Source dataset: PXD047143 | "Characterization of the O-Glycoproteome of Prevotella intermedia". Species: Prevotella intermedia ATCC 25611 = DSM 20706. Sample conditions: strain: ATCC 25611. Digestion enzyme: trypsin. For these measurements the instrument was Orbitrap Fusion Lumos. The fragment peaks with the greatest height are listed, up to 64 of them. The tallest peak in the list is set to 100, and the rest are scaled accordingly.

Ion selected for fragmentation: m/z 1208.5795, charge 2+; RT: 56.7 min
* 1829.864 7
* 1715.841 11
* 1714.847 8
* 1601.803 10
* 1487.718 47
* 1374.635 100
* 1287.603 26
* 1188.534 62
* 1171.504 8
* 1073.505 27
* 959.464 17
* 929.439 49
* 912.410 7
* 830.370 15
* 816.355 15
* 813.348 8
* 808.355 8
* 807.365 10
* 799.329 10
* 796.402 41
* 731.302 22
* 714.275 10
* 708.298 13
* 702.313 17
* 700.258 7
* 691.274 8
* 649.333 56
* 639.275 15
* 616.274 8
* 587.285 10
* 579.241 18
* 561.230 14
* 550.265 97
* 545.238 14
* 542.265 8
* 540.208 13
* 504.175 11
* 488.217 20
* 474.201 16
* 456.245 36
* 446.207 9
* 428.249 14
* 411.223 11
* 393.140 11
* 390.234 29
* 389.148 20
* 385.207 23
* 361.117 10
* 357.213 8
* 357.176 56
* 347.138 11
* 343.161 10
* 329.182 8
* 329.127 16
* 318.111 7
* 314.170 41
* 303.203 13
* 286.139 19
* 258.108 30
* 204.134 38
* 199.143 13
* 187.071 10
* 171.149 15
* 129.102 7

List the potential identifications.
{"VVDAAMDNLISVDNYFVC(+57.02)SVGK": "99%"}

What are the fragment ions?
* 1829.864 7 y16
* 1715.841 11 y15 iso1
* 1714.847 8 y15
* 1601.803 10 n/a
* 1487.718 47 y13
* 1374.635 100 y12
* 1287.603 26 y11
* 1188.534 62 y10
* 1171.504 8 y10-NH3
* 1073.505 27 y9
* 959.464 17 y8
* 929.439 49 b9
* 912.410 7 b9-NH3
* 830.370 15 n/a
* 816.355 15 b8
* 813.348 8 n/a
* 808.355 8 n/a
* 807.365 10 n/a
* 799.329 10 b8-NH3
* 796.402 41 y7
* 731.302 22 n/a
* 714.275 10 n/a
* 708.298 13 n/a
* 702.313 17 b7
* 700.258 7 n/a
* 691.274 8 n/a
* 649.333 56 y6
* 639.275 15 n/a
* 616.274 8 n/a
* 587.285 10 b6
* 579.241 18 n/a
* 561.230 14 n/a
* 550.265 97 y5
* 545.238 14 n/a
* 542.265 8 n/a
* 540.208 13 internal DNYF
* 504.175 11 n/a
* 488.217 20 n/a
* 474.201 16 internal MDNL
* 456.245 36 b5
* 446.207 9 internal VC(+57.02)SV
* 428.249 14 a5
* 411.223 11 n/a
* 393.140 11 internal DNY
* 390.234 29 y4
* 389.148 20 internal DAAM
* 385.207 23 b4
* 361.117 10 internal MDN
* 357.213 8 a4
* 357.176 56 internal VDAA
* 347.138 11 internal VC(+57.02)S
* 343.161 10 internal DNL
* 329.182 8 n/a
* 329.127 16 internal VC(+57.02)S-H2O
* 318.111 7 internal AMD
* 314.170 41 b3
* 303.203 13 y3
* 286.139 19 internal VDA
* 258.108 30 internal DAA
* 204.134 38 y2
* 199.143 13 b2
* 187.071 10 internal DA
* 171.149 15 a2
* 129.102 7 y1-H2O

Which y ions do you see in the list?
y2, y3, y4, y5, y6, y7, y8, y9, y10, y11, y12, y13, y15 and y16.

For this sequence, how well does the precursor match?
Calculated m/z 1208.5798 implies an error of -0.2 ppm.